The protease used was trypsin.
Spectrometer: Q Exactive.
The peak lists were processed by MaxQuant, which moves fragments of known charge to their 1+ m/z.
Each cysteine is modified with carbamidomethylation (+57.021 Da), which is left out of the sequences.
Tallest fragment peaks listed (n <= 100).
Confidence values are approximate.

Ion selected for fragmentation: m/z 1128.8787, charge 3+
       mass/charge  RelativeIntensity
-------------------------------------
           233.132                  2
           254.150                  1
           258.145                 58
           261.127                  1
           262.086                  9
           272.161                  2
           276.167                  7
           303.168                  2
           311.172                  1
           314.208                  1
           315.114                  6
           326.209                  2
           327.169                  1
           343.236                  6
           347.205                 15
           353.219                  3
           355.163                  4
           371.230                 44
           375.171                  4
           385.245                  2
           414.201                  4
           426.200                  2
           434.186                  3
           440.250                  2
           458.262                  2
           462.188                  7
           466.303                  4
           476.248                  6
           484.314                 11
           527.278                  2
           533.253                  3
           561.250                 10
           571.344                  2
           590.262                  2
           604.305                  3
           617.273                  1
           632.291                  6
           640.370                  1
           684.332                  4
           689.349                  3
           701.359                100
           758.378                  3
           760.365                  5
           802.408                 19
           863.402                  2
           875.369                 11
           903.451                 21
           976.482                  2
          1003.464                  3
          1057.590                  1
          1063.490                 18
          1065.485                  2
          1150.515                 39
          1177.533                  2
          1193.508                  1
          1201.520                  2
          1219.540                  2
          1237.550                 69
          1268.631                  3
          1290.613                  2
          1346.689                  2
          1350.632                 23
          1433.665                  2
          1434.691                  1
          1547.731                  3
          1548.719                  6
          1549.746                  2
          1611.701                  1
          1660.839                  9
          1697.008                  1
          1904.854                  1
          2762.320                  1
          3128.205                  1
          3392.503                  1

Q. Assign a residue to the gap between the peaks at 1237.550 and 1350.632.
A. The gap equals 113.082 and corresponds to leucine or isoleucine (L/I), which has a residue mass of 113.084.

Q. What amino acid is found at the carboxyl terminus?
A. R (arginine).

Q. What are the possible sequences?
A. {"SAVLISSKPGCFVAGADINM(+15.99)LSSCTTPQEATR": "99%"}

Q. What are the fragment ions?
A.
- 701.359: y6
- 1237.550: y11
- 258.145: b3
- 371.230: b4
- 1150.515: y10
- 1350.632: y12
- 903.451: y8
- 802.408: y7
- 1063.490: y9
- 347.205: y3
- 484.314: b5
- 561.250: int PGCFV
- 262.086: int NM(+15.99)
- 1660.839: b17
- 276.167: y2
- 315.114: int PGC
- 343.236: a4
- 632.291: int PGCFVA
- 476.248: y4
- 355.163: int PQE
- 684.332: y6-NH3
- 375.171: int INM(+15.99)
- 466.303: b5-H2O
- 414.201: int ADIN
- 353.219: b4-H2O
- 604.305: y5
- 571.344: b6
- 1433.665: y13-CH4SO
- 303.168: int SSK
- 426.200: int PQEA
- 233.132: int M(+15.99)L-CO
- 1219.540: y11-H2O
- 640.370: b7-H2O
- 314.208: int LIS
- 1611.701: y14
- 261.127: int M(+15.99)L
- 327.169: int TPQ

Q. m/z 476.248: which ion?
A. That peak, m/z 476.248, is y4: the last 4 residues (EATR), charge 1+.

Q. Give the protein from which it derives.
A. Trifunctional enzyme subunit alpha, mitochondrial (Hadha, Q8BMS1), residues 87 to 118.

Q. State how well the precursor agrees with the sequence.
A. Against the calculated m/z of 1128.8793, the error is -0.5 ppm.